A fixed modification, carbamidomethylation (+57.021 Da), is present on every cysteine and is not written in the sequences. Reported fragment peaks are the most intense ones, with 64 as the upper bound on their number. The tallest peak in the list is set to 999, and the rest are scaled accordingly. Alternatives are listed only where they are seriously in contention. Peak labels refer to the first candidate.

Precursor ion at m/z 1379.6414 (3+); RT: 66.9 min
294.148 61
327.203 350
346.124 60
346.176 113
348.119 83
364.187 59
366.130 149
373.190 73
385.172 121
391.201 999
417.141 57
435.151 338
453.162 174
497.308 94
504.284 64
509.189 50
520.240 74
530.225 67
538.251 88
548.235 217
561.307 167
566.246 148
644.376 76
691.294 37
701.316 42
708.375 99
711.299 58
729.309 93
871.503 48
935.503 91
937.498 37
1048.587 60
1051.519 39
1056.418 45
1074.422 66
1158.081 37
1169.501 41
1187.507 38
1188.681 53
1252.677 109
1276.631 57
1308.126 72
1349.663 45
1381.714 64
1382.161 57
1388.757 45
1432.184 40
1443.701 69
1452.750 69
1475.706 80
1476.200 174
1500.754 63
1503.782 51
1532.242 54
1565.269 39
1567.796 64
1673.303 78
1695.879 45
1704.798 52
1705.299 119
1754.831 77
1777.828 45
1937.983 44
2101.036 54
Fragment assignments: 391.201 = y3, 327.203 = y3-CH4SO, 435.151 = b4-H2O, 548.235 = b5-H2O, 453.162 = b4, 1476.200 = y26++ M+1, 561.307 = y5, 366.130 = b3, 566.246 = b5, 1705.299 = y30++ M+1, 346.176 = y6-NH3++, 1252.677 = y11, 708.375 = y6, 497.308 = y5-CH4SO, 729.309 = b6, 935.503 = y8, 538.251 = a5, 348.119 = b3-H2O, 1475.706 = y26++, 644.376 = y6-CH4SO, 373.190 = y3-H2O, 1308.126 = y23++, 1452.750 = y13, 1443.701 = y26-CH4SO++, 1074.422 = b9, 1567.796 = y14, 1381.714 = y12, 504.284 = y4, 294.148 = y2, 1048.587 = y9, 346.124 = internal SEE, 364.187 = internal YSL, 711.299 = b6-H2O, 1532.242 = y27++, 2101.036 = y18, 1188.681 = y11-CH4SO, 1704.798 = y30++, 1503.782 = y14-CH4SO, 509.189 = internal YSEE, 871.503 = y8-CH4SO, 1777.828 = y31-NH3++, 1056.418 = b9-H2O, 1388.757 = y13-CH4SO, 1695.879 = y15, 1937.983 = y17, 701.316 = a6, 1169.501 = b10-H2O, 1432.184 = y25++, 1187.507 = b10
Potential peptides: {"SDYSLYSEELSTFGEDNVYNQKDAEGFINLFGLPM[Oxidation]K": "99%"}
PTMs: oxidation on M35; Monoisotopic mass: 4135.8885 Da; Protein's organism: Acetivibrio thermocellus; Measured neutral mass: 4135.902 Da

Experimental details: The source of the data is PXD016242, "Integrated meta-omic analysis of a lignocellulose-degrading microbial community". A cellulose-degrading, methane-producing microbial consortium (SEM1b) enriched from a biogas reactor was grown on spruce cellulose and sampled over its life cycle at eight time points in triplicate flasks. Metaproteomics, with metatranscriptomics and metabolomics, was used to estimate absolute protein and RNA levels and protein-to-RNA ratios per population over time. Experimental condition: organism: SEM1b microbial consortium (Ruminiclostridium thermocellum, Coprothermobacter proteolyticus, Methanothermobacter thermautotrophicus and others); material: cells from culture; medium: spruce cellulose medium; time: 23 h. Cleaved with trypsin. Precursors were fragmented using HCD; instrument: Q Exactive.